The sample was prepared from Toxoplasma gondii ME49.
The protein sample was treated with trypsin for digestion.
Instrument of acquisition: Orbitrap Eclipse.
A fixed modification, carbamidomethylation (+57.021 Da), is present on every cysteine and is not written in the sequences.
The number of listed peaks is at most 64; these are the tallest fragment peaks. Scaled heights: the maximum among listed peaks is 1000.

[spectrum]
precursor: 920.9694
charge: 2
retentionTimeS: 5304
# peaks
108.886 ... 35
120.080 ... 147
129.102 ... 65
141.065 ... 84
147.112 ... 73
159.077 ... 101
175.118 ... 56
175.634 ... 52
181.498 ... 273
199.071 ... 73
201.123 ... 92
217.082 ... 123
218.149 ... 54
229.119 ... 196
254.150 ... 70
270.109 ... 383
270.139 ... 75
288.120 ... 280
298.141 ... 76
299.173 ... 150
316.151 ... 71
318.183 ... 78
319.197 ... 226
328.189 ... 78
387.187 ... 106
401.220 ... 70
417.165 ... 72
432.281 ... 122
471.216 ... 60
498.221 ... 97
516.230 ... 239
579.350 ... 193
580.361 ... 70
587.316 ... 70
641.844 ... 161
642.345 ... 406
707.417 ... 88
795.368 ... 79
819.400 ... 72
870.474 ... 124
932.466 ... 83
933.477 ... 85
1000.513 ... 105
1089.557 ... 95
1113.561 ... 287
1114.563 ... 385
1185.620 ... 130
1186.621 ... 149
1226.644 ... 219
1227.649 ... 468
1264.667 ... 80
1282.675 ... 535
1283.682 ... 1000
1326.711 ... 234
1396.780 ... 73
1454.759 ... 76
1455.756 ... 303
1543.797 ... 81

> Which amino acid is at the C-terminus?
Lysine, i.e. K.

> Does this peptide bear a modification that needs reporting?
No.

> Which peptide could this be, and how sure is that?
  ASEVEVLNEYQFLTAK | 0.99

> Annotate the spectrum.
1114.563	y9 isotope
270.109	b3-H2O
1113.561	y9
288.120	b3
516.230	b5
319.197	y3
1226.644	y10
579.350	y5
120.080	imm(F)
870.474	y7
432.281	y4
387.187	b4
159.077	b2
498.221	b5-H2O
201.123	y2-NH3
707.417	y6
141.065	b2-H2O
328.189	int(VEV)
1454.759	y12
298.141	int(SEV-H2O)
147.112	y1
316.151	int(SEV)
129.102	y1-H2O
218.149	y2

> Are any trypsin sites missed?
Missed sites: 0.

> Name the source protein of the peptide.
Obg-like ATPase 1 (TGME49_214350, A0A125YQA6), residues 208 to 223.